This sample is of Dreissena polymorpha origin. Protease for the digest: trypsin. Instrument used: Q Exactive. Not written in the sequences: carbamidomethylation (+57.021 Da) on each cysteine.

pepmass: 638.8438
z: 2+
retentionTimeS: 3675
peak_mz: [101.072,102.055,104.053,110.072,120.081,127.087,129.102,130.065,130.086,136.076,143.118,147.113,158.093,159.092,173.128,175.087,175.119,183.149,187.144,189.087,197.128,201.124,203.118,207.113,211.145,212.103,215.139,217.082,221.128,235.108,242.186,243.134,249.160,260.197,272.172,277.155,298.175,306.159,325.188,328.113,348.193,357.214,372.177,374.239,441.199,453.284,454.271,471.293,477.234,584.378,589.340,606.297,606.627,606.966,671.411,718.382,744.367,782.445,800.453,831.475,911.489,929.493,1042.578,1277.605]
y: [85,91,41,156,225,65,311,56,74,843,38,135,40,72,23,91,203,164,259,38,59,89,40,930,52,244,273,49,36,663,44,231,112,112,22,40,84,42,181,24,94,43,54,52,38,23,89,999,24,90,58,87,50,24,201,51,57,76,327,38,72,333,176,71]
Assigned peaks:
- y1, 147.11
- y2, 260.20
- y3, 374.24
- y4, 471.29
- y5, 584.38
- y6, 671.41
- y7, 800.45
- y8, 929.49
- y9, 1042.58
- b2, 235.11
- b3, 348.19
- b4, 477.23
- y1-H2O, 129.10
- y1-NH3, 130.09
- y2-H2O, 242.19
- y3-NH3, 357.21
- y4-H2O, 453.28
- y4-NH3, 454.27
- y7-H2O, 782.45
- y8-H2O, 911.49
- a2, 207.11
- internal-SL-CO, 173.13
- internal-LP-CO, 183.15
- internal-ES-CO, 189.09
- internal-SL, 201.12
- internal-LP, 211.15
- internal-PN, 212.10
- internal-LE-CO, 215.14
- internal-ES, 217.08
- internal-LE, 243.13
- internal-YL-CO, 249.16
- internal-YL, 277.16
- internal-SLP, 298.18
- internal-LPN, 325.19
- internal-LEE, 372.18
- imm(E), 102.06
- imm(Y), 136.08
Possible identities:
  AYLEESLPNLK | very strong, 99%
Modifications: none; Precursor mass error: +1.5 ppm; Intensity explained: 79%; Observed mass: 1275.673 Da; Order not fixed by the main ion series: A1-Y2